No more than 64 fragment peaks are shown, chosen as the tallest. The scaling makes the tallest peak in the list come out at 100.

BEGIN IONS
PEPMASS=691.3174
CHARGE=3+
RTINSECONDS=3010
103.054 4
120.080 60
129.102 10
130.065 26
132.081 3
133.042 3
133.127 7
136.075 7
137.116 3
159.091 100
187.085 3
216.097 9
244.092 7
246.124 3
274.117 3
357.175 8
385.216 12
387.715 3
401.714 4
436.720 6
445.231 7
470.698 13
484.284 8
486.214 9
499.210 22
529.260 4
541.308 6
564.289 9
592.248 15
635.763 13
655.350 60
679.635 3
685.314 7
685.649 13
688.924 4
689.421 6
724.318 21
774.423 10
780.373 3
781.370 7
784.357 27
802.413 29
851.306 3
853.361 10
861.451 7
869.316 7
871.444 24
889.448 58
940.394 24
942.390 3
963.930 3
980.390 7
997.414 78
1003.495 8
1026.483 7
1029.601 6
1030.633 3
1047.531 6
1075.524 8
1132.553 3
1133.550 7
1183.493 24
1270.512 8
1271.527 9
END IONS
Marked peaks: 564.289: y(4), 724.318: y(5) +C[Carbamidomethyl], 853.361: y(6) +E, 940.394: y(7) +S, 470.698: y(7)²⁺, 997.414: y(8) +G, 499.210: y(8)²⁺, 1183.493: y(9) +W, 592.248: y(9)²⁺, 1270.512: y(10) +S, 635.763: y(10)²⁺, 385.216: b(3) +RLD, 484.284: b(4) +V, 541.308: b(5) +G, 655.350: b(6) +N, 802.413: b(7) +F, 401.714: b(7)²⁺, 889.448: b(8) +S, 445.231: b(8)²⁺, 1075.524: b(9) +W, 1132.553: b(10) +G, 129.102: y(1)-H2O, 980.390: y(8)-NH3, 871.444: b(8)-H2O, 436.720: b(8)-NH3²⁺, 529.260: b(9)-H2O²⁺, 774.423: a(7), 861.451: a(8), 1047.531: a(9), 685.314: precursor-H2O³⁺, 246.124: internal SW-CO, 274.117: internal SW, 120.080: F immonium, 133.042: C(cam) immonium, 159.091: W immonium, 685.649: precursor-H2O³⁺ 13C
Best candidate: RLDVGNFSWGSEC[Carbamidomethyl]C[Carbamidomethyl]TRK, 99%
Modifications: carbamidomethylation on C13 and carbamidomethylation on C14
Molecular formula: C86H134N28O28S2
Monoisotopic mass: 2070.9364 Da
Bond coverage: 11 of 16
Organism: Homo sapiens
Precursor neutral mass: 2070.930 Da
Residues whose order the peaks leave open: R1-D3, C14-K17

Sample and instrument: The sample was prepared from Homo sapiens. Recorded for this sample: extract: whole proteome; method: triplex SILAC (light/medium/heavy), basic reversed-phase fractionation, Q Exactive; silac mix: light lenalidomide 1 uM, medium lenalidomide 10 uM, heavy DMSO; fraction: 13. The peptide ions were fragmented by HCD.